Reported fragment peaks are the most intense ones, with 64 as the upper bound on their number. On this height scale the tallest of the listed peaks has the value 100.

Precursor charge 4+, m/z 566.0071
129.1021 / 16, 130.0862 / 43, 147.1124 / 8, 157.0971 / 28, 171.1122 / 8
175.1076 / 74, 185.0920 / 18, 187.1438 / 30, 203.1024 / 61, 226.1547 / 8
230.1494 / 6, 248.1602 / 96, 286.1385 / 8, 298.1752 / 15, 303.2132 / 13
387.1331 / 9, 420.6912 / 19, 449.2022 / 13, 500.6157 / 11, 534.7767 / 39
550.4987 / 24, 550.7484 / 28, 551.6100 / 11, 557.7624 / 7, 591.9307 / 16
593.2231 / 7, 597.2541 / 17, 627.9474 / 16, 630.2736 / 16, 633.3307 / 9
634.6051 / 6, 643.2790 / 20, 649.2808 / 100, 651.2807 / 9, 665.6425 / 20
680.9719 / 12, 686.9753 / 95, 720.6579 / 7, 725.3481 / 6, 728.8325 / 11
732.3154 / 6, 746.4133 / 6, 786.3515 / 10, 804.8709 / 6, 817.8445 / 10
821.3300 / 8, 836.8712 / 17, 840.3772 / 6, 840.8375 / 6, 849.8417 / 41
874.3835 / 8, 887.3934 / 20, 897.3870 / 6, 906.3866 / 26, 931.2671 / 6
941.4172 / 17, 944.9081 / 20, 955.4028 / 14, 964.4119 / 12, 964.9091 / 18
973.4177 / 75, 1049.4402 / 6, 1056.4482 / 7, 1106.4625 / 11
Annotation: y1 +K 147.1124 | y2 +T 248.1602 | y5 +SM[+15.9949]D 597.2541 | y6 +K 725.3481 | y7 +D 840.3772 | y7(2+) 420.6912 | y8 +D 955.4028 | y9 +T 1056.4482 | y12(2+) +K[+57.0215]NT 728.8325 | y13(2+) +D 786.3515 | y14(2+) +T 836.8712 | y15(2+) +T 887.3934 | y15(3+) 591.9307 | y16(2+) +D 944.9081 | y16(3+) 630.2736 | y17(2+) +G 973.4177 | y17(3+) 649.2808 | y18(3+) +I 686.9753 | y19(3+) +T 720.6579 | b2 +TT 203.1024 | y1-18 129.1021 | y1-17 130.0862 | y2-18 230.1494 | y14-64(2+) 804.8709 | y17-64(2+) 941.4172 | y17-18(2+) 964.4119 | y17-17(2+) 964.9091 | b2-18 185.0920 | b3-18 298.1752 | b19-17(2+) 1049.4402 | a2 175.1076 | int IG 171.1122 | int IGD 286.1385
First choice: TTIGDTTDK[+57.0215]NTTDDKSM[+15.9949]DTK, more likely than not, 70%; anything else, less likely, 30%
Neutral mass: 2259.999 Da

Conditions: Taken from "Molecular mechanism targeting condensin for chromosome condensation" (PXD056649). Taxon: Saccharomyces cerevisiae. Sample details: material: recombinant Sgo1 (350-590) with Ycg1 (6-932, delta 499-555)-Brn1 (384-529); treatment: BS3 crosslinking; extract: gel band, trypsin digest. The proteins underwent trypsin digestion. Measurements were performed with Orbitrap Fusion Lumos as the instrument.